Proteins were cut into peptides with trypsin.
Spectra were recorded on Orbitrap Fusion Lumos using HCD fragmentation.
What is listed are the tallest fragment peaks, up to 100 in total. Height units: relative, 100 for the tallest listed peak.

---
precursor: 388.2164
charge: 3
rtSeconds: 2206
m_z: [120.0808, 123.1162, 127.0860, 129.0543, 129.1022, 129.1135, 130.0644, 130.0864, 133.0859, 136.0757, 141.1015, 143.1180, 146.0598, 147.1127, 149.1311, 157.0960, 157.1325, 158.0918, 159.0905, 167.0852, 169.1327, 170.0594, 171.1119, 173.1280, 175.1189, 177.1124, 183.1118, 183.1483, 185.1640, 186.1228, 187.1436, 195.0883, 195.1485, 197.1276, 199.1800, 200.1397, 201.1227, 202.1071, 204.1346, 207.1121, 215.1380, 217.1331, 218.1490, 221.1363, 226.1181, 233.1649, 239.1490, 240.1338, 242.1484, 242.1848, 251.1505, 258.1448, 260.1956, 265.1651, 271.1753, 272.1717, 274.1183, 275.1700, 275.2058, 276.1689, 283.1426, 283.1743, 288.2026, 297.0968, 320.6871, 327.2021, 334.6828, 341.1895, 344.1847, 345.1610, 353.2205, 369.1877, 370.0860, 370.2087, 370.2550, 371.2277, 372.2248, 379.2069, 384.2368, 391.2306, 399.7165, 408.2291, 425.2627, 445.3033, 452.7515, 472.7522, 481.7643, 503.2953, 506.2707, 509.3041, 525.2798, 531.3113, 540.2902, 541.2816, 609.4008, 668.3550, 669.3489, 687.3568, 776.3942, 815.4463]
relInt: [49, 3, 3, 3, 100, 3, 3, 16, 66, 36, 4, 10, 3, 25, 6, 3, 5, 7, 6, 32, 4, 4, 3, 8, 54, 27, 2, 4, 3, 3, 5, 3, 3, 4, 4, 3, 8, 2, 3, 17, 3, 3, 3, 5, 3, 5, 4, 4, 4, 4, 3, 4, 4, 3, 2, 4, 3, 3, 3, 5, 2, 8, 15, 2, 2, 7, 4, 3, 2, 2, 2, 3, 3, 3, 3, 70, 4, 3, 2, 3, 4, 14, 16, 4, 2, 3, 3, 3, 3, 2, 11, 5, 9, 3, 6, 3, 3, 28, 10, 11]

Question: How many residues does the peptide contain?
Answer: Number of residues: 9.

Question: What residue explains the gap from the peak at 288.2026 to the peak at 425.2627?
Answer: gap=137.0601; residue=histidine (H); residue mass=137.0589

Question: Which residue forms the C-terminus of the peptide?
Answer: The residue is arginine (R).

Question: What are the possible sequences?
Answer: ISFKFDHLR (confidence 99%)

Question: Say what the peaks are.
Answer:
175.1189: y1
120.0808: immonium F
687.3568: y5
425.2627: y3
288.2026: y2
408.2291: y6(2+)
815.4463: y6
525.2798: y8(2+)
540.2902: y4
201.1227: b2
173.1280: a2
158.0918: y1-17
399.7165: y6-17(2+)
481.7643: y7(2+)
129.1135: immonium R
669.3489: y5-18
183.1118: b2-18
271.1753: y2-17
344.1847: y5(2+)

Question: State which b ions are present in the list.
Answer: b2.